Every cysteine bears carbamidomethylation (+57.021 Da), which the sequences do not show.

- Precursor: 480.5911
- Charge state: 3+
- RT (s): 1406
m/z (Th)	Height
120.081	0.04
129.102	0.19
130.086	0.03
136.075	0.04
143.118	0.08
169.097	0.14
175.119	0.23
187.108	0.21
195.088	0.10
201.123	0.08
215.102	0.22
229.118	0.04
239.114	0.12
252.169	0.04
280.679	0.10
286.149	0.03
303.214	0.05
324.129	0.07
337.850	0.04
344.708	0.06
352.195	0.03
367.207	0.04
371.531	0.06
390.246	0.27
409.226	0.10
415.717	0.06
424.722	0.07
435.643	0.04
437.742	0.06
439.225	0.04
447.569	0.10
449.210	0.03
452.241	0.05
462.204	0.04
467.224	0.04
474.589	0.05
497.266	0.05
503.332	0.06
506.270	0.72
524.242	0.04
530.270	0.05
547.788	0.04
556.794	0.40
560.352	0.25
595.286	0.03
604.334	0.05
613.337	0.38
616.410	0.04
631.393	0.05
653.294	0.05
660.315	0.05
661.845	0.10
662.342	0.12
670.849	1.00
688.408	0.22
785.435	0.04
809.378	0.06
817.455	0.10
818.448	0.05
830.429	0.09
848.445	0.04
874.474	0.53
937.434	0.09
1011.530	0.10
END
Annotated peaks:
ion	m/z
y1	175.119
a2	187.108
int(HG)	195.088
int(LS)	201.123
b2	215.102
int(DL)	229.118
int(TH)	239.114
y4++	252.169
y5++	280.679
y2	303.214
int(HGE)	324.129
y7++	344.708
int(LTH)	352.195
y11+++	371.531
y3	390.246
y8++	409.226
y9++	437.742
y13+++	447.569
int(DLTH)	467.224
precursor-H2O+++	474.589
y10-H2O++	497.266
y4	503.332
y10++	506.270
y11-H2O++	547.788
y11++	556.794
y5	560.352
y12-H2O++	604.334
y12++	613.337
y6	631.393
y13-H2O++	661.845
y13-NH3++	662.342
y13++	670.849
y7	688.408
b8	809.378
y8	817.455
y9	874.474
b10	937.434
y10	1011.530
Candidates, best first: {"VDLTHGEGAGLSKR": "99%"}
Mods: none | Formula: C60H102N20O21 | Precursor mass error: -1.0 ppm | Explained intensity: 82% | Backbone bonds with an ion: 13 of 13 | Source protein: C3/C5 convertase (si:ch1073-280e3.1, A0A8C4IF69) | Protein positions: 582-595 | Observed mass: 1438.751 Da | Residues the ladder does not order: none

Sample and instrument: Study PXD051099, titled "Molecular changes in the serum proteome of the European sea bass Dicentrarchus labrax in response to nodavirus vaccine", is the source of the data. Sample: Dicentrarchus labrax. Sample details: material: blood serum. For digestion, trypsin was used. Run on Orbitrap Exploris 480.